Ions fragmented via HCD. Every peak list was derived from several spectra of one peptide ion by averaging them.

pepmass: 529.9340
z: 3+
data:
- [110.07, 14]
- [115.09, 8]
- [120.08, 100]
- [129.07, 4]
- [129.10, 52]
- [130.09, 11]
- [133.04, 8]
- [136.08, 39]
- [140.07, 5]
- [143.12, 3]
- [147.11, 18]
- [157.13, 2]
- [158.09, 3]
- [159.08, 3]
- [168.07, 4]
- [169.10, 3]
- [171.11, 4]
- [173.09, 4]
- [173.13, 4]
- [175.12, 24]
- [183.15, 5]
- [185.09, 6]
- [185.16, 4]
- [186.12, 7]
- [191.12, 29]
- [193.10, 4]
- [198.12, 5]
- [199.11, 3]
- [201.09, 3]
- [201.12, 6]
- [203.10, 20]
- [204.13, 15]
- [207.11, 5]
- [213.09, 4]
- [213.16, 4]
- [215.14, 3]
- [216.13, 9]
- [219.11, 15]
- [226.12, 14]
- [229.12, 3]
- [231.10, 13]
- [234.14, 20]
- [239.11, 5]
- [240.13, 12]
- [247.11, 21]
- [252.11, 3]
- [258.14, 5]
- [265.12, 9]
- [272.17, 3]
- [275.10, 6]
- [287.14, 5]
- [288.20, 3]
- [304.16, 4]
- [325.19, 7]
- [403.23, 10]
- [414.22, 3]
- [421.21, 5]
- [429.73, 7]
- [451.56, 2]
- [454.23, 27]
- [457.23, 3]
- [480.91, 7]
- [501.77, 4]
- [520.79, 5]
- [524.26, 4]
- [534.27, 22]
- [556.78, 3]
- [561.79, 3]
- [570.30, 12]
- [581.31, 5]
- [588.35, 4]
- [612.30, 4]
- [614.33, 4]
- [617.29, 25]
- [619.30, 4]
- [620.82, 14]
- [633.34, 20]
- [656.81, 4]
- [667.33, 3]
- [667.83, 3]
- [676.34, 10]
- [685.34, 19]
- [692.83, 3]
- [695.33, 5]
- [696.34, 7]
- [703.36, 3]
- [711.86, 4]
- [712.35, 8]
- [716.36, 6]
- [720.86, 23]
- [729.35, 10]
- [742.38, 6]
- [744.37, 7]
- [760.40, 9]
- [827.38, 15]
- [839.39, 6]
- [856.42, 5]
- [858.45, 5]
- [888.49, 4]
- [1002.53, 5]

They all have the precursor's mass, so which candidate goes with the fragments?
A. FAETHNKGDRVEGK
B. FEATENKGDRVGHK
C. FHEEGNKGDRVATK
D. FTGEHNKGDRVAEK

A = FAETHNKGDRVEGK.

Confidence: 99%
Explained peaks: 110.07 [immonium H]; 120.08 [immonium F]; 129.10 [y1-H2O+]; 130.09 [y1-NH3+]; 147.11 [y1+]; 186.12 [y2-H2O+]; 191.12 [a2+]; 204.13 [y2+]; 219.11 [b2+]; 414.22 [y11+++]; 457.23 [y12+++]; 480.91 [y13+++]; 501.77 [y9++]; 524.26 [precursor-NH3+++]; 561.79 [y10-NH3++]; 570.30 [y10++]; 588.35 [y5+]; 612.30 [y11-NH3++]; 620.82 [y11++]; 676.34 [y12-H2O++]; 685.34 [y12++]; 692.83 [b12++]; 711.86 [y13-H2O++]; 720.86 [y13++]; 742.38 [y7-H2O+]; 760.40 [y7+]; 888.49 [y8+]; 1002.53 [y9+]